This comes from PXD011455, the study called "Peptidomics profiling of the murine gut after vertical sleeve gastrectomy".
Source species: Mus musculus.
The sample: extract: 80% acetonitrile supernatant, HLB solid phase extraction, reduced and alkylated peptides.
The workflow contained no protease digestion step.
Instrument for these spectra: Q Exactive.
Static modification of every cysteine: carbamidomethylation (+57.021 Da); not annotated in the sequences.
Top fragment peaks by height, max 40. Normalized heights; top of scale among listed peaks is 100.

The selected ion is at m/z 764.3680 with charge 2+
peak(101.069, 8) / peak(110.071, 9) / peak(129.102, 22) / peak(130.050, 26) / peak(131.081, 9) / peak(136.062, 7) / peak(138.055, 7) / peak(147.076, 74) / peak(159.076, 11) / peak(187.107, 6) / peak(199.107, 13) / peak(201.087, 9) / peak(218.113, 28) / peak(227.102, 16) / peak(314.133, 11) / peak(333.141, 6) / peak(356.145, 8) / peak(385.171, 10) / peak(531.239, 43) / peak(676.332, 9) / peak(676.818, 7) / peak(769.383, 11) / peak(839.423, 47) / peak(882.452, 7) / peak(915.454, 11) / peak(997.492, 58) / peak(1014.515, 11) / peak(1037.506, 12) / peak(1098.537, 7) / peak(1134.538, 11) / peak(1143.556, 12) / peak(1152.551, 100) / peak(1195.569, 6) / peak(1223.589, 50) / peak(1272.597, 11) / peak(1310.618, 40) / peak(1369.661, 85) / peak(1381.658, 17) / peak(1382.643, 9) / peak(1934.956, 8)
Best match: GTPEEVRLDPTDAQ (prob. 0.99)
PTMs: none
Calculated mass: 1526.7213 Da
Explained intensity: 64%
Bond coverage: 10 of 13
Source protein: Pancreatic triacylglycerol lipase (Pnlip, Q6P8U6)
Residues: 201-214
Taxon: Mus musculus
Neutral mass: 1526.721 Da
What each peak is: 147.076 [y1]; 218.113 [y2]; 333.141 [y3]; 531.239 [y5]; 915.454 [y8]; 1014.515 [y9]; 1143.556 [y10]; 1272.597 [y11]; 1369.661 [y12]; 159.076 [b2]; 385.171 [b4]; 769.383 [b7]; 997.492 [b9]; 1310.618 [b12]; 1381.658 [b13]; 130.050 [y1-NH3]; 201.087 [y2-NH3]; 676.332 [y12-H2O++]; 676.818 [y12-NH3++]; 131.081 [a2]; 199.107 [int TP]; 227.102 [int PE]; 314.133 [int DPT]; 356.145 [int PEE]; 101.069 [imm(Q)]